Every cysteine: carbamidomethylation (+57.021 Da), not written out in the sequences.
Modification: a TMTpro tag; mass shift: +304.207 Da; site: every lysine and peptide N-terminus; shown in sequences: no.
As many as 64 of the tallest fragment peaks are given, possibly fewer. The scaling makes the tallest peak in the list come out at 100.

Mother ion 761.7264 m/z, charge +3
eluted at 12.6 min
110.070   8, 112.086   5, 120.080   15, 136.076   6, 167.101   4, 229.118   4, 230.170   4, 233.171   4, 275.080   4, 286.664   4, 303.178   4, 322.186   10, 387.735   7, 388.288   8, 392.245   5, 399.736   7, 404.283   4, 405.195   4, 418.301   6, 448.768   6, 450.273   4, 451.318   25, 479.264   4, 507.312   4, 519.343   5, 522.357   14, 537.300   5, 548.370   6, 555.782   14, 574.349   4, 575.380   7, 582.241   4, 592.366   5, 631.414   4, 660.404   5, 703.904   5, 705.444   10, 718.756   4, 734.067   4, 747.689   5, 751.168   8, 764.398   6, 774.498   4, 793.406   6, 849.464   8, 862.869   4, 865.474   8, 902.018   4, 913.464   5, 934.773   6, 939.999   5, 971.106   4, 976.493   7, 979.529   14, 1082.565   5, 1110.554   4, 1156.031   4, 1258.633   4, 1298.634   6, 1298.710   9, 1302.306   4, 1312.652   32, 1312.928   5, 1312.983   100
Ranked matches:
1. SLSLCNMFLDEM(+15.99)AK (0.99)
Modifications: oxidation on M12
Calculated monoisotopic mass: 2282.1606 Da
Precursor error: -1.4 ppm
Cleavages seen: 9 of 13
Protein: Nck-associated protein 1 (NCKAP1, Q9Y2A7)
Residues: 595-608
Taxon: Homo sapiens
Measured neutral mass: 2282.157 Da
Order not fixed by the main ion series: L2-S3, F8-L9, D10-M12
Ions assigned:
ion	m/z
y1	451.318
immonium F	120.080
y2	522.357
b6	979.529
b4	705.444
b5	865.474
y5-64	849.464
a7	1082.565
b3	592.366
b1	392.245
y5	913.464
b7	1110.554
b3-18	574.349

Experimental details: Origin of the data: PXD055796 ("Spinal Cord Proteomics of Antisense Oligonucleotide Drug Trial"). Source organism: Homo sapiens. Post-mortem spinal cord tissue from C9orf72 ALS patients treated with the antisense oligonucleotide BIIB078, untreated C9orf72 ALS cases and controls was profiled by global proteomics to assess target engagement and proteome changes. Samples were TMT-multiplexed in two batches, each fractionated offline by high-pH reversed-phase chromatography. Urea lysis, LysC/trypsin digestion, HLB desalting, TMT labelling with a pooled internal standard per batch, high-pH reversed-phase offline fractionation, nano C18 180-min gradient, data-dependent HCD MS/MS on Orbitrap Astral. Conditions of this sample: run type: fraction series; material: spinal cord tissue; extract: high-pH reversed-phase peptide fraction; fraction: 06. Proteins were cut into peptides with trypsin. For these measurements the instrument was Orbitrap Astral and fragmentation was done by HCD.